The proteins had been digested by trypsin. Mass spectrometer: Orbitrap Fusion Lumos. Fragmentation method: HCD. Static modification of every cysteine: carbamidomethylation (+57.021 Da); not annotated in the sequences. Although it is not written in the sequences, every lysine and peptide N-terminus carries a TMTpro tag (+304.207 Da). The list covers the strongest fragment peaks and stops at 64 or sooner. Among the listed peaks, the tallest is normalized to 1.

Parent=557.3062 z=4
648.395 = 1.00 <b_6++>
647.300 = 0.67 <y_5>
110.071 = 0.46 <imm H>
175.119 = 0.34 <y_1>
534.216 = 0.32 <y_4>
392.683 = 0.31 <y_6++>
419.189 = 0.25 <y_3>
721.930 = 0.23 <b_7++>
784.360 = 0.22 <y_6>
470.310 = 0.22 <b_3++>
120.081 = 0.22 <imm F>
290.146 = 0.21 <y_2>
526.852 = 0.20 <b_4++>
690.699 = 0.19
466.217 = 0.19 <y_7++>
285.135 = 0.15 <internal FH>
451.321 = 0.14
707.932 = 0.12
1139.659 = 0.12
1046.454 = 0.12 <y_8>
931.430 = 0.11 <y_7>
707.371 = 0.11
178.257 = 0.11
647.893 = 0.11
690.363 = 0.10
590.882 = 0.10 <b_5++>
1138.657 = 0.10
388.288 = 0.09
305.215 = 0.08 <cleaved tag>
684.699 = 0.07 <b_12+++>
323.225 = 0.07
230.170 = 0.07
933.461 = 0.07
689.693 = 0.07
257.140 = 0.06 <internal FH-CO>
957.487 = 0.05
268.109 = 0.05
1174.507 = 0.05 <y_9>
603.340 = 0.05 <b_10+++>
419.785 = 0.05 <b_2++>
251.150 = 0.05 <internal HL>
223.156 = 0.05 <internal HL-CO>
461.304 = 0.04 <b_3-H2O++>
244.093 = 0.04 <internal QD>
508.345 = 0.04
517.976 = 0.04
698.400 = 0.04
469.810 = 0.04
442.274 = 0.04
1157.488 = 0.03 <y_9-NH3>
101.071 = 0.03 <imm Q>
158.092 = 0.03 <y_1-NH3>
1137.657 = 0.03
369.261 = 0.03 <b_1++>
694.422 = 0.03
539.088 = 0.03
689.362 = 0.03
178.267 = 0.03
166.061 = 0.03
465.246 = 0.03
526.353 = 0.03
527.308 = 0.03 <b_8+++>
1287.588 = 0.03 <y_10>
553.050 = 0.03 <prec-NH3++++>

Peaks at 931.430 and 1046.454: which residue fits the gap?
The interval measures 115.024 and matches aspartate (D), residue mass 115.027.

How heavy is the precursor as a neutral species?
Computed: 2225.196 Da. Method: (m/z − 1.00728) × 4.

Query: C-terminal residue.
Arginine [R].

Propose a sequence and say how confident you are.
KTTLQDFHLDEDR [0.99]

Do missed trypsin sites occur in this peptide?
1 missed: after K1.

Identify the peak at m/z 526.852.
At m/z 526.852 the ion is b_4++, which denotes the first 4 residues (KTTL), charge 2+.

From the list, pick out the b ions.
b1, b2, b3, b4, b5, b6, b7, b8, b10 and b12.